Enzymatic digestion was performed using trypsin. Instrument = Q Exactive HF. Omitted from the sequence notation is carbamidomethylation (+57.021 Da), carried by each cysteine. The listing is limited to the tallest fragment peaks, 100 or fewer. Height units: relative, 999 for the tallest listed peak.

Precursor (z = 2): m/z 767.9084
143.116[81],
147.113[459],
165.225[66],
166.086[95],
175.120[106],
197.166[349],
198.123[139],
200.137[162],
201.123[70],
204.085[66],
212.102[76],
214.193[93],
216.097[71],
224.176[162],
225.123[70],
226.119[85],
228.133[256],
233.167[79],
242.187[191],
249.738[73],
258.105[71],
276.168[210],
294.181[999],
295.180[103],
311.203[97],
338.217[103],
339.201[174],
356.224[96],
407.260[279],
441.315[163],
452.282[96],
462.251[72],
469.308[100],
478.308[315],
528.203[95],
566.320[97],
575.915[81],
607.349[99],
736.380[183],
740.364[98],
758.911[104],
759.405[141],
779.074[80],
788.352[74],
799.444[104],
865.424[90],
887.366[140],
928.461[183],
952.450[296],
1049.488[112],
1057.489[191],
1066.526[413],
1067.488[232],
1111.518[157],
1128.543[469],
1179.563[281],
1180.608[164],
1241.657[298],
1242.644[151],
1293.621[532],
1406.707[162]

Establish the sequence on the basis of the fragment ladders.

The uncharged mass of the precursor at m/z 767.9084 (2+) is 1533.802 Da.

The y series is read from the C-terminus and starts from water plus a proton (19.018):
y1 147.113: +128.095 = K
y2 294.181: +147.068 = F
y3 407.260: +113.079 = L/I
y4 478.308: +71.048 = A
y5 607.349: +129.041 = E
y6 736.380: +129.031 = E
y7 865.424: +129.044 = E
y8 952.450: +87.026 = S
y10 1179.563: +227.113 = a mass that would fit L/I + N, or Q + V
y11 1293.621: +114.058 = N
y12 1406.707: +113.086 = L/I
Interval from the last y ion to the full peptide (MH+): 128.10 = K

b-ion series, N-terminus onward, starting at 1.007 (a proton):
b2 242.187: +241.180 = a mass that would fit K + L/I
b3 356.224: +114.037 = N
b4 469.308: +113.084 = L/I
b(n) 799.444: +330.136 = a gap that this step does not resolve
b(n) 1241.657: +442.213 = a gap that this step does not resolve
From the last b ion to the whole peptide (MH+ - H2O): 275.14 = a mass that would fit F + Q, or K + M(+15.99)

Between the cleavages of b 469.308 and y 952.450, by the precursor mass: 114.06 = N

Peptide matched to the spectrum: KINLNSEEEALFK, computed mass 1533.804 Da. The ladders do not distinguish L from I.

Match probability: 99%
Peaks accounted for: y2 at 294.18, y11 at 1293.62, b10 at 1128.54, y1 at 147.11, y9 at 1066.53, y4 at 478.31, b11 at 1241.66, y8 at 952.45, y10 at 1179.56, y3 at 407.26, internal-IN at 228.13, y2-H2O at 276.17, b9 at 1057.49, b2 at 242.19, y6 at 736.38, b8 at 928.46, b3-NH3 at 339.20, a4 at 441.32, internal-IN-CO at 200.14, b2-H2O at 224.18, y12 at 1406.71, b10-NH3 at 1111.52, prec-NH3^2 at 759.41, y9-NH3 at 1049.49, prec-H2O^2 at 758.91, b7 at 799.44, b3-H2O at 338.22, b4 at 469.31, y5 at 607.35, b5-NH3 at 566.32, b3 at 356.22, b4-NH3 at 452.28, a2 at 214.19, y7 at 865.42